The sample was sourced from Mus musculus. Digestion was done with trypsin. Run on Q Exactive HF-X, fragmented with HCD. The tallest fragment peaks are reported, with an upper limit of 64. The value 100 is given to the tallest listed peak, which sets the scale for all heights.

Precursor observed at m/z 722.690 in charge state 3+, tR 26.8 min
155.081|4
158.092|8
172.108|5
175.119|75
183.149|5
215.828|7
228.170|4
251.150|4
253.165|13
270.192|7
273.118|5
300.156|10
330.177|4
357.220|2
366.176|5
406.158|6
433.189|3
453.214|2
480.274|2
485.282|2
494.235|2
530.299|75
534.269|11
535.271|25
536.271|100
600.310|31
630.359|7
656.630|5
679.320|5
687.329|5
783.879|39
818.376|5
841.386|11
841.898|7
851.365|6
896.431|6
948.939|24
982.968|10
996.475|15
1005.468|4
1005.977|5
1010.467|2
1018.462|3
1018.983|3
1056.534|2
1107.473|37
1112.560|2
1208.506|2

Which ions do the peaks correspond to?
158.092 y_1-NH3 | 175.119 y_1 | 253.165 b_2-NH3 | 270.192 b_2 | 330.177 y_3-NH3 | 357.220 b_3 | 453.214 b_8++ | 485.282 b_4 | 530.299 y_10++ | 600.310 b_5 | 630.359 y_6 | 783.879 y_15++ | 818.376 b_7 | 841.386 y_16++ | 948.939 y_18++ | 996.475 b_19++ | 1018.462 y_19-NH3++ | 1107.473 b_10 | 1208.506 b_11

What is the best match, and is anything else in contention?
LRSQDSMSSDTARTSPVTAR - 0.99

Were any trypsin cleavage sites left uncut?
The chain stayed uncut after R2 and R13, which makes 2.

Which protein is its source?
DNA replication licensing factor MCM3 (Mcm3, P25206), residues 597 to 616.

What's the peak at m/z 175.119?
m/z 175.119, ion y_1, the last residue (R), charge 1+.